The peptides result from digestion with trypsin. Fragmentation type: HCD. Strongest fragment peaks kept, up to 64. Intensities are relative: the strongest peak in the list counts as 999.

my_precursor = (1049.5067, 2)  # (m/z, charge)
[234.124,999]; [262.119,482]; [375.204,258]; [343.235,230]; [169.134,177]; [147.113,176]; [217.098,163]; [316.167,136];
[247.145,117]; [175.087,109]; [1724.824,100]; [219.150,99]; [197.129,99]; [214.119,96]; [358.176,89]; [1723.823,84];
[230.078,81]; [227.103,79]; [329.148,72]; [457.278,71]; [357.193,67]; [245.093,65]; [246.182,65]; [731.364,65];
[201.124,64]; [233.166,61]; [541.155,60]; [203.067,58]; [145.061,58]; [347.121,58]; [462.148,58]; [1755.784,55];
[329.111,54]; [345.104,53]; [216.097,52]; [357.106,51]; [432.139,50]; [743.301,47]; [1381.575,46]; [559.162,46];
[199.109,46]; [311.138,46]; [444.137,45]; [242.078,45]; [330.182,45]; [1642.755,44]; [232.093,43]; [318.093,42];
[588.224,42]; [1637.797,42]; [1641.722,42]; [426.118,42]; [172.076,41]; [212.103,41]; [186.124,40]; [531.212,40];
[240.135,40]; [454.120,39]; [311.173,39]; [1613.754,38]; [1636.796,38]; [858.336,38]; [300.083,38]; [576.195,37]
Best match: NFLSGSDDNVISQIENPVK with a sodium ion in place of a proton (+21.982 Da); the site is not settled - probable, 90%
Ion assignments: {"a(2)": 234.12, "b(2)": 262.12, "b(3)": 375.20, "y(3)": 343.24, "int(PV-CO)": 169.13, "y(1)": 147.11, "y(16) isotope": 1724.82, "int(PV)": 197.13, "int(NV)": 214.12, "b(3)-NH3": 358.18, "y(16)": 1723.82, "int(DN)": 230.08, "int(DNV)": 329.15, "y(4)": 457.28, "b(3)-H2O": 357.19, "b(2)-NH3": 245.09, "y(2)": 246.18, "int(LS)": 201.12, "int(SG)": 145.06, "b(16)": 1755.78, "int(SQ)": 216.10, "b(7)": 743.30, "int(SGS)": 232.09, "y(15) isotope": 1637.80, "int(NP)": 212.10, "int(NV-CO)": 186.12, "int(SD[+21.9819]DN)": 454.12, "int(NPV)": 311.17, "y(15)": 1636.80}